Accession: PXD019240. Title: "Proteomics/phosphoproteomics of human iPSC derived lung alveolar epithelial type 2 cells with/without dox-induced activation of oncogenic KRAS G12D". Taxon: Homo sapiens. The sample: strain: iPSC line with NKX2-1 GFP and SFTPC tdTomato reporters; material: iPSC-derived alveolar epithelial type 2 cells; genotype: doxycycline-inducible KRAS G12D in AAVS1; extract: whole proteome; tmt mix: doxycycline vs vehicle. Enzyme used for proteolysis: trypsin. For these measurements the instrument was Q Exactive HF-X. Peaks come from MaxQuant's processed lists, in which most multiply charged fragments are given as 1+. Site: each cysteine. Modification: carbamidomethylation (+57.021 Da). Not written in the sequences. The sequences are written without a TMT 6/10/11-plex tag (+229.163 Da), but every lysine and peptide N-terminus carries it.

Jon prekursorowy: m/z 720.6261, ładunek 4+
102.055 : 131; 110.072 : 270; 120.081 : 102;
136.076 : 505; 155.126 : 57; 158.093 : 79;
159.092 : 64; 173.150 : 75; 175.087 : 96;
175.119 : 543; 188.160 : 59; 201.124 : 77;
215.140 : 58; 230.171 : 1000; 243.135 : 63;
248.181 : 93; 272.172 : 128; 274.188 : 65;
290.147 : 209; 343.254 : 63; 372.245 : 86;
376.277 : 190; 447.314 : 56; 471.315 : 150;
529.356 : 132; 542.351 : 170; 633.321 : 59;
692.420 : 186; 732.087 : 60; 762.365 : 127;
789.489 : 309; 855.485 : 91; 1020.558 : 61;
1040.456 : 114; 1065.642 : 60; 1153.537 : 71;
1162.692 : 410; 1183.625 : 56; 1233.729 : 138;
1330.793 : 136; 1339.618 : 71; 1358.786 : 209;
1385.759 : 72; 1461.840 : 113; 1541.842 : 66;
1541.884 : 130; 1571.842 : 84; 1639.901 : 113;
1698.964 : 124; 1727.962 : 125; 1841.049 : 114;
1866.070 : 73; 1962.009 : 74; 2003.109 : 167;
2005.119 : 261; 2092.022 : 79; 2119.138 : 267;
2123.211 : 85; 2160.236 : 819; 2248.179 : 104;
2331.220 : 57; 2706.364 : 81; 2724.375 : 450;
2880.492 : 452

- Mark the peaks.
  y1: 175.119
y2: 290.147
y5: 633.321
y6: 762.365
y8: 1040.456
y9: 1153.537
y10: 1339.618
b3: 789.489
b5: 1020.558
b6: 1183.625
b10: 2003.109
y1-NH3: 158.093
Imm-E: 102.055
Imm-Y: 136.076
Imm-W: 159.092
whole tag: 230.171

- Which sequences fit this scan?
  SKDCAYKWLYDETLEDR
Conf.: 0.99

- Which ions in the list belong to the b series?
  b3, b5, b6 and b10.

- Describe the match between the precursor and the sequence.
  The deviation from the calculated m/z of 720.6268 is -0.9 ppm.

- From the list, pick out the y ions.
  y1, y2, y5, y6, y8, y9 and y10.